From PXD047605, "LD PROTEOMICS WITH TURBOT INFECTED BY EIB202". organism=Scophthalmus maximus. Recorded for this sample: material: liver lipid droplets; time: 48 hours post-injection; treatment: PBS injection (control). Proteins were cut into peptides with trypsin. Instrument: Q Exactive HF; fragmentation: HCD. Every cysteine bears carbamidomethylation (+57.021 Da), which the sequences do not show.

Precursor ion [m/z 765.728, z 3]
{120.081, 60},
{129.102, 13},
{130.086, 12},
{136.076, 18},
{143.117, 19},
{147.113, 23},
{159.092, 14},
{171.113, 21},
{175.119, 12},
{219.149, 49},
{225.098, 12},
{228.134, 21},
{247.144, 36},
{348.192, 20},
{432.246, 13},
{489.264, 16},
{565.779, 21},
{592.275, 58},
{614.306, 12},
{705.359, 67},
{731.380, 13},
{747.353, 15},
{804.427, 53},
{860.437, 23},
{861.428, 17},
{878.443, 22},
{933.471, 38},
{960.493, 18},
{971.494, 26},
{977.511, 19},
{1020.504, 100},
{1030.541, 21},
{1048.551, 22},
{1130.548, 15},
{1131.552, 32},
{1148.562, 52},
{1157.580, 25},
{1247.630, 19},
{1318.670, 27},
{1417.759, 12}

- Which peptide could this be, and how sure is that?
  VFTMANTLVAVQSEVICDAVK
Chance of being right: 99%

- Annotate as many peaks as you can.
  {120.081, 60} imm. F,
{129.102, 13} y1-H2O,
{130.086, 12} y1-NH3,
{136.076, 18} unknown,
{143.117, 19} VA-CO internal,
{147.113, 23} y1,
{159.092, 14} unknown,
{171.113, 21} VA internal,
{175.119, 12} unknown,
{219.149, 49} a2,
{225.098, 12} unknown,
{228.134, 21} VQ internal,
{247.144, 36} b2,
{348.192, 20} b3,
{432.246, 13} y4,
{489.264, 16} unknown,
{565.779, 21} y10-H2O^2+,
{592.275, 58} y5,
{614.306, 12} unknown,
{705.359, 67} y6,
{731.380, 13} unknown,
{747.353, 15} b7-H2O,
{804.427, 53} y7,
{860.437, 23} b8-H2O,
{861.428, 17} unknown,
{878.443, 22} b8,
{933.471, 38} y8,
{960.493, 18} b9-NH3,
{971.494, 26} unknown,
{977.511, 19} b9,
{1020.504, 100} y9,
{1030.541, 21} b10-H2O,
{1048.551, 22} b10,
{1130.548, 15} y10-H2O,
{1131.552, 32} unknown,
{1148.562, 52} y10,
{1157.580, 25} unknown,
{1247.630, 19} y11,
{1318.670, 27} y12,
{1417.759, 12} unknown

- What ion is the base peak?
  You are looking at y9 at m/z 1020.504, which corresponds to the last 9 residues (SEVICDAVK), charge 1+.

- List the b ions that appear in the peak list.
  b2, b3, b8, b9 and b10.

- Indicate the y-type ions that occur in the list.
  y1, y4, y5, y6, y7, y8, y9, y10, y11 and y12.

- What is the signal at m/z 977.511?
  The ion b9 accounts for m/z 977.511: the first 9 residues (VFTMANTLV), charge 1+.